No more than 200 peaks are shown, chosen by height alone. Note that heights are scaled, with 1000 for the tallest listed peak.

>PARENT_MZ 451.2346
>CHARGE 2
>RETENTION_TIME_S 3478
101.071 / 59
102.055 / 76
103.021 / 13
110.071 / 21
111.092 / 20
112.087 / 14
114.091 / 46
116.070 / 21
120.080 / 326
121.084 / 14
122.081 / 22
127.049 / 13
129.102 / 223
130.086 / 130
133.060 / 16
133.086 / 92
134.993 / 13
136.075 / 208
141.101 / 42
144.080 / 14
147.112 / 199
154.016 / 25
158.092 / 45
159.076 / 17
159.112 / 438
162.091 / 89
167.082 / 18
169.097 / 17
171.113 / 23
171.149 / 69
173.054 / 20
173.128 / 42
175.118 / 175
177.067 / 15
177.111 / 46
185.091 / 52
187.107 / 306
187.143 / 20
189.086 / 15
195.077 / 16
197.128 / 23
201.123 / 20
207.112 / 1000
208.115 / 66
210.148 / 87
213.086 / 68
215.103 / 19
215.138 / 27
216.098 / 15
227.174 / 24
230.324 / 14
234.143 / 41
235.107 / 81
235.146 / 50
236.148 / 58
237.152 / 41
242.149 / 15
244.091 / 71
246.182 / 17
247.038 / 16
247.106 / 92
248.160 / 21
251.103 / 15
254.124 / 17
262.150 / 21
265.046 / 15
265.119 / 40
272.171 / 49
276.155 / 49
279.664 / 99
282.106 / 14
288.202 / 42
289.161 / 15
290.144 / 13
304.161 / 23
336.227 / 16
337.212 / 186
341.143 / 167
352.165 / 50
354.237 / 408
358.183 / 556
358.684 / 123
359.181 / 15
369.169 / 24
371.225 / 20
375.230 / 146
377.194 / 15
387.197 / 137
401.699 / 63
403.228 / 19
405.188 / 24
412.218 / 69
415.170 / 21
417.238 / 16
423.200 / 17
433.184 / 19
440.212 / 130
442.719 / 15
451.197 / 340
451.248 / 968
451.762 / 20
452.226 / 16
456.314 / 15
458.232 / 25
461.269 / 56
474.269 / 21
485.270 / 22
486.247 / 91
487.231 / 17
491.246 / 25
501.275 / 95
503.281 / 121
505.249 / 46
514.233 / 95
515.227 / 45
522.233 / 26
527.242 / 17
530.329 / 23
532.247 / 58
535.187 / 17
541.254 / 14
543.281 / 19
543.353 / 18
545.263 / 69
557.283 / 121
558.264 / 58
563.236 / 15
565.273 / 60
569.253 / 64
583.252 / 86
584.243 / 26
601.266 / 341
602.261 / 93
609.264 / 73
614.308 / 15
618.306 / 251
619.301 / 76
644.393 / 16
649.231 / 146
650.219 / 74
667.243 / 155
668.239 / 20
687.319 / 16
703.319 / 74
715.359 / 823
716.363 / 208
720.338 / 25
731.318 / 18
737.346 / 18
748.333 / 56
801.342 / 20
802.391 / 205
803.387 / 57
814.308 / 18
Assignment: VSPDQVEK (prob. 99%)
Mods: none | Molecular formula: C38H64N10O15 | Monoisotopic mass: 900.4553 Da | Precursor error: -0.7 ppm | Bond coverage: 7 of 7 | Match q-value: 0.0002 | Protein: RfbL protein (VC_0249, H9L4Q1) | Location: 381-388
Identified fragments:
- 715.359: y6
- 358.183: y6 2+
- 159.112: a2
- 187.107: b2
- 618.306: y5
- 129.102: y1-H2O
- 716.363: y6 isotope
- 802.391: y7
- 147.112: y1
- 341.143: PDQ internal
- 440.212: PDQV internal
- 130.086: y1-NH3
- 358.684: y6 2+ isotope
- 503.281: y4
- 102.055: imm E
- 569.253: PDQVE internal
- 401.699: y7 2+
- 101.071: imm Q
- 276.155: y2
- 485.270: y4-H2O
- 737.346: b7-H2O
- 527.242: b5
- 169.097: b2-H2O
- 442.719: prec-NH3 2+

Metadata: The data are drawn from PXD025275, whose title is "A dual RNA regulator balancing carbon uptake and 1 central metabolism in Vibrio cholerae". The sample was taken from Vibrio cholerae O1 biovar El Tor str. N16961. Co-immunoprecipitation proteomics to identify proteins binding the small protein VcdP in Vibrio cholerae. Wild-type cells carrying an empty vector control or a SPA-tagged VcdP over-expression plasmid were pulled down with anti-FLAG antibody, in three replicates each. Sample details: material: cell lysate immunoprecipitate; genotype: wild type with SPA-tagged vcdP over-expression plasmid; treatment: anti-FLAG pull-down; medium: LB; time: mid-log phase. Proteins were cut into peptides with trypsin. Tandem mass spectra were obtained on Q Exactive Plus by means of HCD fragmentation.